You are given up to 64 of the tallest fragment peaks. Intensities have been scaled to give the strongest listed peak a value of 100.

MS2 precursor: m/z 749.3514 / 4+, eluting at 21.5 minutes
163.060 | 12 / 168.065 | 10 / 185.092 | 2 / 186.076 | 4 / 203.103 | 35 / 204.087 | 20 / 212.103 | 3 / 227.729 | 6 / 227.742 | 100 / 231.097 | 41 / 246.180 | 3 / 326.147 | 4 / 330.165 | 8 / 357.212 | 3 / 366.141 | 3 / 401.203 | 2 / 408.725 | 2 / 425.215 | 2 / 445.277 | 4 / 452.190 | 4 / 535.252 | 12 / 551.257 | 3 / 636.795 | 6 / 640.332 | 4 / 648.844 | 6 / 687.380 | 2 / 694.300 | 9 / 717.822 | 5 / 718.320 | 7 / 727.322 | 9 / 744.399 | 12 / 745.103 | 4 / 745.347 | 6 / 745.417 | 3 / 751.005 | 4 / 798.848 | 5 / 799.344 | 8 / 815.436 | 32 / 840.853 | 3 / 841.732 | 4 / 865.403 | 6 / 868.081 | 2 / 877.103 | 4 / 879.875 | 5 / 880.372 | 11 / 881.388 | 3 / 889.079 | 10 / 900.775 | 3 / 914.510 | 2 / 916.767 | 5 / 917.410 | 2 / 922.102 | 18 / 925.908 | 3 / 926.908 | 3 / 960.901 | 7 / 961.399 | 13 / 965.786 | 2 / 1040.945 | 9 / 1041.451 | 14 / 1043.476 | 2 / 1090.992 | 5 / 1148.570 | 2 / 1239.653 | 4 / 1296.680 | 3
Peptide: TEVAAGDHPTDAEM[Oxidation]KGEPNNVAGNQAQVK (prob. 90%)
Modified residues: oxidation on M14; Calculated mass: 2993.3785 Da; Mass error: -0.7 ppm; Share of listed intensity explained: 46%; Neutral mass: 2993.376 Da; Order taken from the database: T1-E2, G6-E17, N24-Q25, A26-Q27, V28-K29
Explained peaks: 203.103 [a2], 212.103 [int(PN)], 231.097 [b2], 246.180 [y2], 326.147 [int(PNN)], 330.165 [b3], 357.212 [y3-NH3], 401.203 [b4], 425.215 [int(PNNV)], 445.277 [y4], 687.380 [y6], 694.300 [b20^3], 727.322 [b21^3], 744.399 [y7], 745.103 [prec-NH3^4], 745.347 [prec-NH3^4 isotope], 751.005 [b22^3], 815.436 [y8], 841.732 [y24^3], 865.403 [y25^3], 889.079 [y26^3], 914.510 [y9], 922.102 [y27^3], 926.908 [b18^2], 1040.945 [b20^2], 1041.451 [b20^2 isotope], 1239.653 [y12]

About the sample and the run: enzyme=trypsin. Precursors were fragmented using HCD.